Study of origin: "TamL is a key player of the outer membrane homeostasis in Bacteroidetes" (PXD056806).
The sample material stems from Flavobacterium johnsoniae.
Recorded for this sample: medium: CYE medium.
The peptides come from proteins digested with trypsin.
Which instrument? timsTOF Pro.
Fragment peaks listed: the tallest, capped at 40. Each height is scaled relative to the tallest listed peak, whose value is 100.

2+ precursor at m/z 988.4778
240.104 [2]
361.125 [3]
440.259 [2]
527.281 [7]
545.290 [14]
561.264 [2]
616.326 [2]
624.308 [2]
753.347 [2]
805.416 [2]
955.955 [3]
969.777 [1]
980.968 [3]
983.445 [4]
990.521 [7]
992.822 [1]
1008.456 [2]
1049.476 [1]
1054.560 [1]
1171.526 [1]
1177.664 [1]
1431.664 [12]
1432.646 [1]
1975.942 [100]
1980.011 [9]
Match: VSTKEPYFVGDENATYR
P(correct): 0.90
Elemental formula: C88H130N22O30
Calculated monoisotopic mass: 1974.9323 Da
Precursor error: +4.4 ppm
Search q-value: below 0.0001
Protein: Carbamoyl phosphate synthase small chain (carA, A0A1M5L6Y3)
Residues: 165-181
Species: Flavobacterium johnsoniae
Precursor neutral mass: 1974.941 Da
Order not fixed by the main ion series: V1-E5, P6-Y7, F8-D11, N13-R17
Matched peaks:
m/z 527.28: b5-H2O+
m/z 545.29: b5+
m/z 624.31: y5+
m/z 753.35: y6+
m/z 805.42: b7+
m/z 1171.53: y10+
m/z 1431.66: y12+
m/z 1975.94: p+